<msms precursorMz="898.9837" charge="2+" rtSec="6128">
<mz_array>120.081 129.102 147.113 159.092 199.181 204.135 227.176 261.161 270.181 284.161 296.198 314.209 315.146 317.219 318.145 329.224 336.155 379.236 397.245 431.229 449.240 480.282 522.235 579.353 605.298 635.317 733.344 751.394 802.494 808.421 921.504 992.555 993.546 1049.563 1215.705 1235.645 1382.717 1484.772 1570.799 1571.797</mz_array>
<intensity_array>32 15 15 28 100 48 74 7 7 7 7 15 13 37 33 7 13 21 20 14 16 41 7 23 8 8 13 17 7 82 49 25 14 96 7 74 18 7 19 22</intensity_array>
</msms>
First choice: IISTFWGALGGDVYLGK
Probability: 0.99
Elemental formula: C86H129N19O23
Calculated monoisotopic mass: 1795.9509 Da
Precursor mass error: +1.1 ppm
Matched intensity: 86%
Bond coverage: 13 of 16
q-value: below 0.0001
Measured neutral mass: 1795.953 Da
Matched peaks:
| m/z | ion |
|---|---|
| 199.18 | a(2) |
| 1049.56 | y(11) |
| 808.42 | y(8) |
| 227.18 | b(2) |
| 1235.65 | y(12) |
| 921.50 | y(9) |
| 204.14 | y(2) |
| 480.28 | y(4) |
| 317.22 | y(3) |
| 318.15 | int STF-H2O |
| 120.08 | imm(F) |
| 159.09 | imm(W) |
| 579.35 | y(5) |
| 1571.80 | y(15) M+1 |
| 397.25 | b(4)-H2O |
| 1570.80 | y(15) |
| 1382.72 | y(13) |
| 751.39 | y(7) |
| 449.24 | int ISTF |
| 314.21 | b(3) |
| 147.11 | y(1) |
| 129.10 | y(1)-H2O |
| 336.16 | int STF |
| 315.15 | int WGA |
| 522.24 | int STFW |
| 296.20 | b(3)-H2O |

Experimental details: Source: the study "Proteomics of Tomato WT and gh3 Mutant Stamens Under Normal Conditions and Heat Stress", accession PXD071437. The specimen is from Solanum lycopersicum. The sample: strain: Micro-Tom; material: stamens from 10 mm floral buds. Protein cleavage by trypsin. Tandem mass spectra were obtained on Q Exactive.